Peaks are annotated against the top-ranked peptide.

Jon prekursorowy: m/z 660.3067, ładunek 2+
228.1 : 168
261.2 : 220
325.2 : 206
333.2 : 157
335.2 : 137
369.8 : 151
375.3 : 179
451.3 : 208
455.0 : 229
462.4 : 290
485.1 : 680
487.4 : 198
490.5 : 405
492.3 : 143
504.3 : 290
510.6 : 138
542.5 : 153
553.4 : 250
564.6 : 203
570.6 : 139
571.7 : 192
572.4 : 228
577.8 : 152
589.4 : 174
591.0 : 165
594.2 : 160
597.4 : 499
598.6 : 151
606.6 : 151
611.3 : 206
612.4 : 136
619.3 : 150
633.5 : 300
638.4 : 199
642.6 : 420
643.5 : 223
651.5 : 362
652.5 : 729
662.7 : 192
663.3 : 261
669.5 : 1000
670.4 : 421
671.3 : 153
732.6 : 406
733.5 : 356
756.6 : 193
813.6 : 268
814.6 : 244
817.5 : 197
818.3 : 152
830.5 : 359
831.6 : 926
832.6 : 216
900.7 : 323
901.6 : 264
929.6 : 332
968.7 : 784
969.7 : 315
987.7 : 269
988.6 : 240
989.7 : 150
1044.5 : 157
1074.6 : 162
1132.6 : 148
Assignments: 261.2 y2; 572.4 y5; 669.5 y6; 756.6 y7; 813.6 y8; 900.7 y9; 987.7 y10; 1074.6 y11; 333.2 b4; 817.5 a10; 651.5 precursor-H2O++; 670.4 y6 isotope
Putative peptide: STGSSSGSPPDVNK - 0.99
Calculated mass: 1318.6001 Da; Mass error: -0.9 ppm; Cleavages seen: 8 of 13; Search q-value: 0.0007; Observed mass: 1318.599 Da; Peptide ends: one end was not made by the enzyme

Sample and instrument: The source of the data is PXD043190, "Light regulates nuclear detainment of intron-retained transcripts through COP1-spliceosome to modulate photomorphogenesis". The sample originates from Arabidopsis thaliana. Experimental condition: genotype: DCS4 overexpression (Flag tag); treatment: immunoprecipitation bait DCS4 (Flag tag). Proteins were proteolysed with trypsin. Mass spectrometer: Orbitrap Fusion. Fragmentation method: HCD. Fragments were measured at unit resolution, so match them within 0.5 m/z.